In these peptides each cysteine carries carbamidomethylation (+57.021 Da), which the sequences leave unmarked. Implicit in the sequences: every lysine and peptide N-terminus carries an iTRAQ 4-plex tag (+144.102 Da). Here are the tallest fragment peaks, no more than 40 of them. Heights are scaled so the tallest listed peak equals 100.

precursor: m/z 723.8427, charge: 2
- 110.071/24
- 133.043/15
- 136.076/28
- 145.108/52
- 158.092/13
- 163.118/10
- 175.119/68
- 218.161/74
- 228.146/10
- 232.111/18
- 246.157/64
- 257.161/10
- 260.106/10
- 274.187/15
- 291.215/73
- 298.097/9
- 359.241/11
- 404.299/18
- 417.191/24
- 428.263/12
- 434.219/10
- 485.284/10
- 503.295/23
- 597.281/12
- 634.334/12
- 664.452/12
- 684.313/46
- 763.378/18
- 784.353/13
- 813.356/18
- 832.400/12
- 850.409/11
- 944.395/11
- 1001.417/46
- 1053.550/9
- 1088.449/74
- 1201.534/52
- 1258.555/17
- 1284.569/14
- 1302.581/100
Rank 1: TLSGMESYCVR - high, 99%
PTMs: only the fixed ones | Elemental formula: C57[13C]3H99N16[15N]O20S2 | Theoretical neutral mass: 1445.6765 Da | Bond coverage: 10 of 10 | Taxon: Mus musculus | Residues the ladder does not order: none
Fragment assignments:
y9: 1088.449
a1: 218.161
y1: 175.119
b1: 246.157
y10: 1201.534
tag ion: 145.108
y5: 684.313
y8: 1001.417
imm. Y: 136.076
y3-17: 417.191
b4: 503.295
y6: 813.356
int. CV-28: 232.111
b6: 763.378
y2: 274.187
imm. C(cam): 133.043
y1-17: 158.092
b5: 634.334
b3-18: 428.263
y4: 597.281
b7-18: 832.400
y7: 944.395
b2: 359.241
b7: 850.409
b4-18: 485.284
y2-17: 257.161
y3: 434.219
int. CV: 260.106

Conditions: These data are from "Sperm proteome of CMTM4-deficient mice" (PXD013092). In terms of species, the sample is from Mus musculus. Recorded for this sample: material: sperm; itraq mix: Cmtm4 knockout and wild type. Peptides were generated by digestion with trypsin. Source instrument: Q Exactive.